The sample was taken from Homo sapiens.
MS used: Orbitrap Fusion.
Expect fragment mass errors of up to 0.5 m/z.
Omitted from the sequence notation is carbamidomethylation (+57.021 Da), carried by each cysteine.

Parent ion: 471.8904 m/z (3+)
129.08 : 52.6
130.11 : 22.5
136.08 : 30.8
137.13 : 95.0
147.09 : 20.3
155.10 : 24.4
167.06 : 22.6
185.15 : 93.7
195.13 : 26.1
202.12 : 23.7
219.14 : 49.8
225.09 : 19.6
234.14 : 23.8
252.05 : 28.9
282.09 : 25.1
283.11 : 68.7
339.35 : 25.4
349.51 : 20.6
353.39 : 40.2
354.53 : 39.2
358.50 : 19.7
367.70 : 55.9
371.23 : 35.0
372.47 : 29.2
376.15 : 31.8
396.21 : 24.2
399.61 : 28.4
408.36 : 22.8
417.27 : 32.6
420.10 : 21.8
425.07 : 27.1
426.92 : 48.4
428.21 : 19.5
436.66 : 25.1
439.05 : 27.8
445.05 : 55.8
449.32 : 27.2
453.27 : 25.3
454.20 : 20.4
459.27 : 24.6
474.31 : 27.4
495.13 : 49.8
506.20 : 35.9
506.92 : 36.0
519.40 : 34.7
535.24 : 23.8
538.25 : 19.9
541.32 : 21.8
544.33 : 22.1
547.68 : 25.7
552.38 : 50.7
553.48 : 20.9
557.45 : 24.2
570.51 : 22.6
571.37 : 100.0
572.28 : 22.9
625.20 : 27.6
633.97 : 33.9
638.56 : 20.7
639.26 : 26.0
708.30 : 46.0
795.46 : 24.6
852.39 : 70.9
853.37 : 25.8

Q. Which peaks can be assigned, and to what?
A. 185.15 [y1]; 371.23 [y3]; 571.37 [y5]; 708.30 [y6]; 795.46 [y7]; 852.39 [y8]; 426.92 [y8^2+]; 495.13 [y9^2+]; 552.38 [y11^2+]; 633.97 [y12^2+]; 425.07 [b4]; 167.06 [y1-H2O]; 283.11 [a2]; 282.09 [b8^3+ or b5^2+]; 136.08 [immonium Y]; 572.28 [y5 isotope]; 853.37 [y8 isotope]

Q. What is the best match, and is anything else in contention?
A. M[+15.9949]YGGHGSHVTSVR[+10.0083]
Chance of being right: 99%

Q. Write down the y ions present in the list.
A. y1, y3, y5, y6, y7, y8, y9, y11 and y12.

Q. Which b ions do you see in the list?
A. b4.

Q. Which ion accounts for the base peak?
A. The annotation at m/z 571.37 is y5, which stands for the last 5 residues (VTSVR), charge 1+.